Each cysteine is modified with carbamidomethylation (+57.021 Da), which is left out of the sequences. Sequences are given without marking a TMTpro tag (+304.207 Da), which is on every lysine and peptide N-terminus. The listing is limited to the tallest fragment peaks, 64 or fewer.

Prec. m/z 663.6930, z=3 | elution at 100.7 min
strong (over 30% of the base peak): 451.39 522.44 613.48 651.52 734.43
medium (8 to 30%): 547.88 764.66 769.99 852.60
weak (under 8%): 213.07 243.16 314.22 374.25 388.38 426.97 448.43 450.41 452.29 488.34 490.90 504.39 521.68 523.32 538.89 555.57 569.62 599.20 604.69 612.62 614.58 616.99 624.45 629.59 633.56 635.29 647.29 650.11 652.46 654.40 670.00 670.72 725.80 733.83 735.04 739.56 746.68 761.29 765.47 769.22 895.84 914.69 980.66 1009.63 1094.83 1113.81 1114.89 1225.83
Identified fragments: 451.39 = y1; 452.29 = y1 isotope; 490.90 = b6^2; 522.44 = y2; 538.89 = b7-18^2; 547.88 = b7^2; 613.48 = b8^2; 616.99 = y8-18^2; 633.56 = y3-18; 651.52 = y3; 652.46 = y3 isotope; 670.00 = b9^2; 739.56 = b4; 764.66 = y4; 765.47 = y4 isotope; 769.99 = b11^2; 852.60 = b5; 980.66 = b6; 1094.83 = b7; 1225.83 = b8
Best match: AM(+15.99)TDLQNMLEAK
Chance of being right: 0.99
Other candidates: none in contention
Calculated monoisotopic mass: 1988.0568 Da
Mass error: +0.2 ppm
Matched intensity: 76%
Protein: Golgin subfamily A member 3 (GOLGA3, Q08378)
Position in protein: 483-494
Neutral mass: 1988.057 Da
Residues the ladder does not order: A1-D4

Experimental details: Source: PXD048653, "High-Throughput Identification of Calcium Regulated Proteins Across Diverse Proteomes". Biological source: Homo sapiens. Recorded for this sample: strain: HEK293T; material: cell lysate, soluble fraction after heating; treatment: thermal gradient 42-62 °C (PISA). The proteins were cleaved with trypsin. The fragmentation method was CID, and the measurements were made on Orbitrap Eclipse. The fragment scans are low resolution (about ±0.5 m/z).